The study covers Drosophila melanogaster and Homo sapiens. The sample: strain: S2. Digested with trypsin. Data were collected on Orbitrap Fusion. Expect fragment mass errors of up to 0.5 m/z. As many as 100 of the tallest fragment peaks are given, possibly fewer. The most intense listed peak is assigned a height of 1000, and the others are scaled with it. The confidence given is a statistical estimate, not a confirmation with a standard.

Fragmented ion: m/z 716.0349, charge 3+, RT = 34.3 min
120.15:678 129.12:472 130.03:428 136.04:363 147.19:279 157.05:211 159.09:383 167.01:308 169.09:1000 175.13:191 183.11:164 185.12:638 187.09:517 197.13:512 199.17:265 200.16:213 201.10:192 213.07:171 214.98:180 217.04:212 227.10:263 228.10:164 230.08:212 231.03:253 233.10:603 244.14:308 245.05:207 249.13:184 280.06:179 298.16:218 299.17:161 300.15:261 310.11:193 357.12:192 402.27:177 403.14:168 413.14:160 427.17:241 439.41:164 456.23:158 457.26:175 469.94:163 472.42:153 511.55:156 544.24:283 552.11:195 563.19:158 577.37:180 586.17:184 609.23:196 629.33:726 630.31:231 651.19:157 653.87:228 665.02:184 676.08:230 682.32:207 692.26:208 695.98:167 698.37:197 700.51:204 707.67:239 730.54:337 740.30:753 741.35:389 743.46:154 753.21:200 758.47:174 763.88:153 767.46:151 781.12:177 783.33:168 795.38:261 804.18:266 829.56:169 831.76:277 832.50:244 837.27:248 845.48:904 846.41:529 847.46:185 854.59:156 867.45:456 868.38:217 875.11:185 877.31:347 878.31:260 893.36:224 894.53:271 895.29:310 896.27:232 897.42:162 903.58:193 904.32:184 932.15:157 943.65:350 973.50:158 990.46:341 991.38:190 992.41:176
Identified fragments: y2 +YK = 310.11; y4 +SF = 544.24; y6 +PV = 740.30; y7 +H = 877.31; y8 +L = 990.46; y10 2+ +NL = 609.23; y12 2+ +LE = 730.54; y15 2+ +VTE = 895.29; y16 2+ +P = 943.65; y16 3+ = 629.33; y1-H2O = 129.12; a2 = 233.10; y3 or b4 = 457.26; y14 2+ or b15 2+ = 845.48; imm F = 120.15; imm Y = 136.04; y6 13C = 741.35; y8 13C = 991.38
Call: EMPVTELENLLHPVSFYK
Assignment confidence: 99%
Mods: none; Matched intensity: 28%; Precursor neutral mass: 2145.083 Da